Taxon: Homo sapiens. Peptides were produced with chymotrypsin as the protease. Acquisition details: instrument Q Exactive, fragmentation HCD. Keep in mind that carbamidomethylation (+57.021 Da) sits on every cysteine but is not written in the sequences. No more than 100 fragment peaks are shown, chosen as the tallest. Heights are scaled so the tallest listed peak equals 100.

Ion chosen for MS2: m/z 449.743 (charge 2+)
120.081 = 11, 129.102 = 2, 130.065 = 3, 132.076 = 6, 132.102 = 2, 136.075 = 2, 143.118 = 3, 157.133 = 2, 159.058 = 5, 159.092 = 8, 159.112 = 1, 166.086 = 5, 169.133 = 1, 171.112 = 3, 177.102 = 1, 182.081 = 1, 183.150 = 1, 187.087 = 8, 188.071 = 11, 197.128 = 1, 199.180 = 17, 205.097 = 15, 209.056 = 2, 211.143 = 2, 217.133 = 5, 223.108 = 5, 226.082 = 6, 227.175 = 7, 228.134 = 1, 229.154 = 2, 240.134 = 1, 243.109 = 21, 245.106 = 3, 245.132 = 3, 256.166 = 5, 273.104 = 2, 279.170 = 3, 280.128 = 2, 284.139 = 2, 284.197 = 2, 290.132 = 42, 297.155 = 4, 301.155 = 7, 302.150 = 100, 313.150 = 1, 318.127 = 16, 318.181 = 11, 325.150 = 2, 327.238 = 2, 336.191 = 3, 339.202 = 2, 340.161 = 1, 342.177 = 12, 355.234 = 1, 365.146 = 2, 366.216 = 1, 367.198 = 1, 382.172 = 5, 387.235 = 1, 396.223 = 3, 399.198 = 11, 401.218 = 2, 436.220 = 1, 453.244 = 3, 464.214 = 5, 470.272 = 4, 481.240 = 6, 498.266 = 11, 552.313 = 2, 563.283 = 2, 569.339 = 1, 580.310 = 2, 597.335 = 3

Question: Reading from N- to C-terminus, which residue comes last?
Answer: Tryptophan, symbol W.

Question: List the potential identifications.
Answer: NQVGVVPW
How sure: very high

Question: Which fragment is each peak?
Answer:
y1: 205.097
y2: 302.150
y3: 401.218
b2: 243.109
b3: 342.177
b4: 399.198
b5: 498.266
b6: 597.335
y1-H2O: 187.087
y2-H2O: 284.139
b2-NH3: 226.082
b3-NH3: 325.150
b4-NH3: 382.172
b5-NH3: 481.240
b6-NH3: 580.310
a5: 470.272
a6: 569.339
internal VP-CO: 169.133
internal VP: 197.128
internal QV: 228.134
internal VGV: 256.166
internal VGVV: 355.234
imm. W: 159.092

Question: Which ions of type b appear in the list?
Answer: b2, b3, b4, b5 and b6.

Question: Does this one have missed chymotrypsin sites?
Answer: There are none.

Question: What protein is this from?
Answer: ATP-dependent RNA helicase A (DHX9, Q08211), residues 325 to 332.